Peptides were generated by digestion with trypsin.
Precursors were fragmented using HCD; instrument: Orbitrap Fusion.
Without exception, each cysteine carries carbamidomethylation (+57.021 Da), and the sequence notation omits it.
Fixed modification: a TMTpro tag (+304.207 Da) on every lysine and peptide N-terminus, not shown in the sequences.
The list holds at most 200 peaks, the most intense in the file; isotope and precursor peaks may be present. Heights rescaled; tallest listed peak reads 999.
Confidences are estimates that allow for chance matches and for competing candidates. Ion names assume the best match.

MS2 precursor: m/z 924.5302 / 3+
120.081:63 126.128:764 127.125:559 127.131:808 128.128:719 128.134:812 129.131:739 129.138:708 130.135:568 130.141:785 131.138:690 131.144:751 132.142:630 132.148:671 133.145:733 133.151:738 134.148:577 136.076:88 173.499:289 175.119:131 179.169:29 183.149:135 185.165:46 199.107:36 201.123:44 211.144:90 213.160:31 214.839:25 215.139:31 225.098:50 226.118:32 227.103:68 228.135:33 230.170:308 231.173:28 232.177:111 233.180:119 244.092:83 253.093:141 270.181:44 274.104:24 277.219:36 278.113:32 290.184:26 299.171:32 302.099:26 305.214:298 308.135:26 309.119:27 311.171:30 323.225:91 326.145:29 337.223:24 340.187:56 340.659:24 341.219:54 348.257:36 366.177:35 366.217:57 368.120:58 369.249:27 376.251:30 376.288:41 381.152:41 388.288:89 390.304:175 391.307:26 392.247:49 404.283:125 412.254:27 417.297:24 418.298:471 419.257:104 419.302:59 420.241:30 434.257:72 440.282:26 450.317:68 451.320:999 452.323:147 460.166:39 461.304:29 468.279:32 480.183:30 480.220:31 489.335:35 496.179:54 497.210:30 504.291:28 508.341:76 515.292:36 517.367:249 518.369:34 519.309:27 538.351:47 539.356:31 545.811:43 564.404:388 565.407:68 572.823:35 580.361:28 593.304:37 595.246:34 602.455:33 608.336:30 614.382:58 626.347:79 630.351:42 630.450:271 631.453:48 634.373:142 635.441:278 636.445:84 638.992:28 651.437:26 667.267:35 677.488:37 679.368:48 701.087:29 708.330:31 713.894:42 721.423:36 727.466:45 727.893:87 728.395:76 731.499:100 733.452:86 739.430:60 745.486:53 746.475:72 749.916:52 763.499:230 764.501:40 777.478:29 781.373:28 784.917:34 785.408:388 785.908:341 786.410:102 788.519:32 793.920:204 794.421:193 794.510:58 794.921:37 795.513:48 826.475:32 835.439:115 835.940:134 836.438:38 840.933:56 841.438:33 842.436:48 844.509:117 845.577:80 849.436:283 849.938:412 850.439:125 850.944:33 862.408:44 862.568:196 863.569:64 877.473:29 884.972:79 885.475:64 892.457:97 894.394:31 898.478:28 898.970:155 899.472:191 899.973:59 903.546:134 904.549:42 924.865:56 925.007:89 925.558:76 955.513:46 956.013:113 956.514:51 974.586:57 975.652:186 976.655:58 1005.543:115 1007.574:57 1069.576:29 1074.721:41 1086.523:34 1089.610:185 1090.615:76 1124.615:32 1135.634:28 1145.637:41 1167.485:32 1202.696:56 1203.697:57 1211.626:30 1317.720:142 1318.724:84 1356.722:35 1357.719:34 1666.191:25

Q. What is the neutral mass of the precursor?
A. First m/z − 1.00728, then × 3: 2770.569 Da.

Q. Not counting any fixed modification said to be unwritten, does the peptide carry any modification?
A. The answer is no.

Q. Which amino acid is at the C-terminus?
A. Lysine (K)

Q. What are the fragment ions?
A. 451.320 is y1+ +K | 564.404 is y2+ +I | 635.441 is y3+ +A | 763.499 is y4+ +Q | 862.568 is y5+ +V | 975.652 is y6+ +L | 1074.721 is y7+ +V | 418.298 is b1+ +I | 517.367 is b2+ +V | 630.450 is b3+ +I | 731.499 is b4+ +T | 788.519 is b5+ +G | 903.546 is b6+ +D | 974.586 is b7+ +A | 1089.610 is b8+ +D | 1202.696 is b9+ +I | 1317.720 is b10+ +D | 727.893 is b11++ +H | 785.408 is b12++ +D | 849.436 is b13++ +Q | 898.970 is b14++ +V | 955.513 is b15++ +L | 745.486 is y4-H2O+ | 746.475 is y4-NH3+ | 390.304 is a1+ | 602.455 is a3+ | 185.165 is int. VI-CO | 213.160 is int. VI | 215.139 is int. IT | 225.098 is int. DH-CO | 228.135 is int. QV | 244.092 is int. DQ | 253.093 is int. DH | 274.104 is int. TGD | 299.171 is int. VQA | 302.099 is int. DAD | 341.219 is int. QVL | 366.177 is int. IDH | 368.120 is int. DHD | 381.152 is int. HDQ | 412.254 is int. LVQA | 480.220 is int. HDQV | 496.179 is int. DHDQ | 305.214 is intact tag | 126.128 is tag reporter | 127.125 is tag reporter | 127.131 is tag reporter | 128.128 is tag reporter | 128.134 is tag reporter | 129.131 is tag reporter | 129.138 is tag reporter | 130.135 is tag reporter | 130.141 is tag reporter | 131.138 is tag reporter | 131.144 is tag reporter | 132.142 is tag reporter | 132.148 is tag reporter | 133.145 is tag reporter | 133.151 is tag reporter | 134.148 is tag reporter | 391.307 is a1+ 13C | 419.302 is b1+ 13C | 452.323 is y1+ 13C | 518.369 is b2+ 13C | 565.407 is y2+ 13C | 631.453 is b3+ 13C | 636.445 is y3+ 13C | 728.395 is b11++ 13C | 764.501 is y4+ 13C | 785.908 is b12++ 13C | 786.410 is b12++ 13C2 | 849.938 is b13++ 13C | 850.439 is b13++ 13C2 | 850.944 is b13++ 13C3 | 863.569 is y5+ 13C | 899.472 is b14++ 13C | 899.973 is b14++ 13C2 | 904.549 is b6+ 13C | 976.655 is y6+ 13C | 1090.615 is b8+ 13C | 1203.697 is b9+ 13C | 1318.724 is b10+ 13C

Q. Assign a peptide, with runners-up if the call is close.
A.
1. IVITGDADIDHDQVLVQAIK	0.99
Looks chimeric with: TLDPLYQQSLVFDESPQGK, 3+, precursor 925.17. Ions: 508.341 is y2+ | 634.373 is b3+ | 733.452 is y4+ | 844.509 is b5+ | 1007.574 is b6+ | 1135.634 is b7+ | 1211.626 is y8+